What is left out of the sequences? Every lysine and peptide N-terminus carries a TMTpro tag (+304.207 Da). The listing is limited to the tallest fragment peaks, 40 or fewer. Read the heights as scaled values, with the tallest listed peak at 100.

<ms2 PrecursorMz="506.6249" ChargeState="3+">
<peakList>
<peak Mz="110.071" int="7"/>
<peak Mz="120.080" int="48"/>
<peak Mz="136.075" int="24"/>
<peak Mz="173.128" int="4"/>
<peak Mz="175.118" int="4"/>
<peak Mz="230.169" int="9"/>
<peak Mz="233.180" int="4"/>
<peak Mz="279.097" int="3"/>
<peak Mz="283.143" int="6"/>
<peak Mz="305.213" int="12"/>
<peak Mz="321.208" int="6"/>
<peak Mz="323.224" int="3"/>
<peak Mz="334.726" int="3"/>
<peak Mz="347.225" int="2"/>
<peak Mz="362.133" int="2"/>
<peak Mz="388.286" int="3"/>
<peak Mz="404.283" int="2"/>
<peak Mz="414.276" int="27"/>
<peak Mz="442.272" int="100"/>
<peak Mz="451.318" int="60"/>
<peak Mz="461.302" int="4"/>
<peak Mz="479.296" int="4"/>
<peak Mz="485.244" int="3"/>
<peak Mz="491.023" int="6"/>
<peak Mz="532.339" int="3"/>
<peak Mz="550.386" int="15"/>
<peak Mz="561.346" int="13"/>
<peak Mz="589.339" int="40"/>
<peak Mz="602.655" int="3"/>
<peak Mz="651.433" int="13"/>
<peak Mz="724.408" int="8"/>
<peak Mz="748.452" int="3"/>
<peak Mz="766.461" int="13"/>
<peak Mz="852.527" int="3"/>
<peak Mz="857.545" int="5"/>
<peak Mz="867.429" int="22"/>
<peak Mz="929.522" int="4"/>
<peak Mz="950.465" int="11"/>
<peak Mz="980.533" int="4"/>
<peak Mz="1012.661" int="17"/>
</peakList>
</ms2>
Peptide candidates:
  HFYDTVK (99%)
Mods: only the fixed ones | Formula: C59[13C]14H110N12[15N]4O18 | Precursor error: -0.4 ppm | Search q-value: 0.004 | Taxon: Mus musculus | Order taken from the database: none
Fragment annotation:
m/z 110.07: imm(H)
m/z 120.08: imm(F)
m/z 136.08: imm(Y)
m/z 279.10: internal YD
m/z 305.21: intact tag
m/z 414.28: a1
m/z 442.27: b1
m/z 451.32: y1
m/z 550.39: y2
m/z 561.35: a2
m/z 589.34: b2
m/z 651.43: y3
m/z 724.41: a3
m/z 748.45: y4-H2O
m/z 766.46: y4
m/z 867.43: b4
m/z 929.52: y5
m/z 950.47: b5-H2O

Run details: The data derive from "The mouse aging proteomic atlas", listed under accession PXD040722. Origin (species): Mus musculus. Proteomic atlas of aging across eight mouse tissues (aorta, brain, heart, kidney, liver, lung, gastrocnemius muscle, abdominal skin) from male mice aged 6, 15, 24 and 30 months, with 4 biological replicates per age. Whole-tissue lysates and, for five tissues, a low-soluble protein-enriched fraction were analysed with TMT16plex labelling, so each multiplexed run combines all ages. Conditions of this sample: strain: C57BL/6J; genotype: wild type; mixed in run: ages 6, 15, 24 and 30 months. Digestion of the proteins employed trypsin. The instrument used was Orbitrap Fusion Lumos.